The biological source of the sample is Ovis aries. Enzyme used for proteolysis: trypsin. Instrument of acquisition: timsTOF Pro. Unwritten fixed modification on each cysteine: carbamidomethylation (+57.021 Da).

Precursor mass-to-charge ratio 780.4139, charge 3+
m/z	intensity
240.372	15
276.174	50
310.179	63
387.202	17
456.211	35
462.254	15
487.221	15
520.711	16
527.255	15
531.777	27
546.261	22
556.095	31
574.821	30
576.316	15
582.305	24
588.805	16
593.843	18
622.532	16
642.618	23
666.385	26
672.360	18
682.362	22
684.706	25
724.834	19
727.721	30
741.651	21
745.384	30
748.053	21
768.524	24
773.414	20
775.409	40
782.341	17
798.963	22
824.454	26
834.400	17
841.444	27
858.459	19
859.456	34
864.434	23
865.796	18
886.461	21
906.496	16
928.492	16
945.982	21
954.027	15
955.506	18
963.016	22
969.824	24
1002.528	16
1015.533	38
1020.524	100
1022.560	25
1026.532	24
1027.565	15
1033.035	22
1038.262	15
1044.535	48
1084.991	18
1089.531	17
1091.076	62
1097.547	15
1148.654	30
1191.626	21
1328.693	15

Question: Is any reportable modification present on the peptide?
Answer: No, none to report.

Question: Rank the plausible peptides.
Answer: SAEKEISLWFKPEELIEYK [99%]

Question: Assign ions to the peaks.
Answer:
310.179: y2
387.202: internal SLW
462.254: internal WFK
527.255: b5-H2O
574.821: y9++
684.706: y16+++
727.721: y17+++
745.384: b7
773.414: b13++
841.444: y13++
858.459: b8
1002.528: y8-H2O
1015.533: b17++
1020.524: y8
1026.532: b9-H2O
1044.535: b9
1091.076: y17++
1191.626: b10